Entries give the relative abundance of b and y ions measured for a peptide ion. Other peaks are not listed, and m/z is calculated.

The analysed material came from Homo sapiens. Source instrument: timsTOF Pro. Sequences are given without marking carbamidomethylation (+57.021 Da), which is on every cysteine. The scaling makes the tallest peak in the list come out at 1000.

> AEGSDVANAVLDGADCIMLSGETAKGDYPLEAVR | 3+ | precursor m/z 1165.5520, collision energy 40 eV
mz[1575.716]=243 (b31^2),mz[1468.710]=234 (y28^2),mz[1433.192]=93 (y27^2),mz[1376.170]=103 (y26^2),
mz[1340.651]=355 (y25^2),mz[1291.117]=383 (y24^2),mz[1234.575]=252 (y23^2),mz[1199.554]=280 (b13),
mz[1177.062]=486 (y22^2),mz[1148.551]=430 (y21^2),mz[1147.611]=243 (y10),mz[1142.532]=103 (b12),
mz[1113.032]=1000 (y20^2),mz[1027.505]=215 (b11),mz[975.504]=243 (y18^2),mz[918.962]=196 (y17^2),
mz[914.421]=224 (b10),mz[847.467]=112 (y7),mz[815.353]=421 (b9),mz[796.899]=411 (y15^2),
mz[753.383]=402 (y14^2),mz[684.404]=93 (y6),mz[630.273]=383 (b7),mz[574.309]=402 (y10^2),
mz[559.236]=654 (b6),mz[474.267]=308 (y4),mz[460.167]=467 (b5)

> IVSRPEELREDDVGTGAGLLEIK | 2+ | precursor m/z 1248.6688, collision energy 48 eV
mz[1439.713]=371 (b12),mz[1324.686]=157 (b11),mz[1287.679]=143 (y13),mz[1172.652]=171 (y12),
mz[1057.625]=1000 (y11),mz[901.535]=314 (y9),mz[811.431]=143 (b7),mz[800.488]=471 (y8)

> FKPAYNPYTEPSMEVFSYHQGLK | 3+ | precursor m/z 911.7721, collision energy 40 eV
mz[1425.683]=147 (y12),mz[1229.573]=560 (y21^2),mz[1207.611]=307 (y10),mz[1082.531]=680 (b9),
mz[1078.568]=773 (y9),mz[1063.996]=307 (y18^2),mz[1006.975]=653 (y17^2),mz[979.500]=133 (y8),
mz[951.443]=933 (b16^2),mz[832.431]=133 (y7),mz[828.374]=373 (b14^2),mz[763.853]=320 (b13^2),
mz[761.872]=707 (y13^2),mz[745.399]=147 (y6),mz[721.367]=573 (b6),mz[669.829]=613 (y11^2),
mz[654.817]=267 (b11^2),mz[606.290]=720 (b10^2),mz[604.309]=840 (y10^2),mz[582.336]=547 (y5),
mz[490.253]=1000 (y8^2),mz[445.277]=347 (y4),mz[416.719]=147 (y7^2),mz[373.223]=373 (b3),
mz[276.171]=733 (b2)

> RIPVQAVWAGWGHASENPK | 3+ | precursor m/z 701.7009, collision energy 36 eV
mz[1153.538]=253 (y11),mz[1082.501]=397 (y10),mz[1025.480]=253 (y9),mz[1021.594]=260 (b9),
mz[950.557]=288 (b8),mz[930.469]=151 (b17^2),mz[873.447]=343 (b16^2),mz[839.401]=397 (y8),
mz[808.926]=479 (b15^2),mz[782.379]=89 (y7),mz[764.478]=1000 (b7),mz[729.891]=363 (b13^2),
mz[670.313]=301 (y12^2),mz[665.409]=397 (b6),mz[645.320]=665 (y6),mz[594.372]=144 (b5),
mz[577.273]=322 (y11^2),mz[574.283]=315 (y5),mz[541.754]=322 (y10^2),mz[539.811]=219 (b10^2),
mz[511.301]=343 (b9^2),mz[475.782]=431 (b8^2),mz[466.314]=616 (b4),mz[420.204]=315 (y8^2),
mz[391.693]=596 (y7^2),mz[367.245]=158 (b3),mz[358.208]=616 (y3),mz[333.208]=665 (b6^2),
mz[297.690]=473 (b5^2)

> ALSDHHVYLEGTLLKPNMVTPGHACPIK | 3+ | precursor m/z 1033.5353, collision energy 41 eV
mz[1421.703]=1000 (y13),mz[1110.578]=766 (b20^2),mz[888.487]=688 (y16^2),mz[839.452]=500 (b15^2),
mz[775.403]=375 (y14^2),mz[760.374]=234 (b7),mz[662.320]=625 (b12^2),mz[661.305]=328 (b6),
mz[583.285]=953 (b10^2),mz[524.246]=359 (b5)

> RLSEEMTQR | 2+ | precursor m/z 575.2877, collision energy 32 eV
mz[993.467]=112 (y8),mz[975.456]=377 (b8),mz[880.383]=398 (y7),mz[847.398]=459 (b7),
mz[793.351]=449 (y6),mz[746.350]=623 (b6),mz[664.308]=541 (y5),mz[615.310]=265 (b5),
mz[535.266]=602 (y4),mz[486.267]=1000 (b4),mz[357.224]=224 (b3)

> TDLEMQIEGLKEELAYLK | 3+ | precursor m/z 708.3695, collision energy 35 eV
mz[1405.794]=80 (y12),mz[1292.710]=188 (y11),mz[1163.667]=80 (y10),mz[1011.527]=312 (y17^2),
mz[993.562]=80 (y8),mz[954.013]=623 (y16^2),mz[897.471]=1000 (y15^2),mz[865.467]=152 (y7),
mz[850.924]=406 (b15^2),mz[832.950]=246 (y14^2),mz[831.392]=283 (b7),mz[767.430]=80 (y13^2),
mz[758.864]=420 (b13^2),mz[736.424]=384 (y6),mz[718.308]=362 (b6),mz[703.401]=239 (y12^2),
mz[646.858]=377 (y11^2),mz[629.821]=580 (b11^2),mz[607.381]=420 (y5),mz[590.249]=391 (b5),
mz[582.337]=377 (y10^2),mz[497.284]=515 (y8^2),mz[494.297]=471 (y4),mz[459.209]=638 (b4),
mz[423.260]=196 (y3),mz[330.166]=94 (b3),mz[260.197]=283 (y2),mz[217.082]=174 (b2)

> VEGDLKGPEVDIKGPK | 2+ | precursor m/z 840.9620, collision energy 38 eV
mz[1380.737]=106 (b13),mz[1252.642]=287 (b12),mz[1167.673]=149 (y11),mz[1139.558]=436 (b11),
mz[1039.578]=830 (y10),mz[1024.531]=106 (b10),mz[982.557]=511 (y9),mz[796.420]=521 (b8),
mz[756.461]=1000 (y7),mz[699.367]=575 (b7),mz[657.393]=106 (y6),mz[642.346]=319 (b6),
mz[542.366]=883 (y5),mz[514.251]=755 (b5),mz[429.282]=691 (y4),mz[401.167]=319 (b4),
mz[301.187]=500 (y3),mz[286.140]=500 (b3),mz[229.118]=245 (b2)

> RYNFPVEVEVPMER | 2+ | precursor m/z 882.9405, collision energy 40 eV
mz[1233.626]=554 (b10),mz[1184.598]=311 (y10),mz[1134.558]=459 (b9),mz[1005.515]=676 (b8),
mz[988.477]=338 (y8),mz[906.447]=446 (b7),mz[859.434]=852 (y7),mz[777.404]=149 (b6),
mz[760.366]=554 (y6),mz[631.323]=1000 (y5),mz[581.283]=635 (b4),mz[532.255]=459 (y4),
mz[435.202]=135 (y3)

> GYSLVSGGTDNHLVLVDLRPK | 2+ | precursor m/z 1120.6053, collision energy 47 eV
mz[1418.811]=203 (y12),mz[1303.784]=271 (y11),mz[1301.612]=195 (b13),mz[1188.528]=226 (b12),
mz[939.599]=346 (y8),mz[937.426]=241 (b10),mz[840.530]=428 (y7),mz[727.446]=316 (y6),
mz[664.330]=451 (b7),mz[628.378]=233 (y5),mz[607.309]=421 (b6),mz[520.277]=211 (b5),
mz[513.351]=1000 (y4),mz[421.208]=75 (b4),mz[400.267]=338 (y3),mz[308.124]=602 (b3)

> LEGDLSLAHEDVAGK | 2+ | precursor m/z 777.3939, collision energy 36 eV
mz[1279.616]=542 (b12),mz[1139.605]=458 (y11),mz[1026.521]=229 (y10),mz[826.405]=208 (y8),
mz[799.420]=812 (b8),mz[755.368]=729 (y7),mz[618.309]=1000 (y6),mz[528.266]=208 (b5),
mz[415.182]=958 (b4)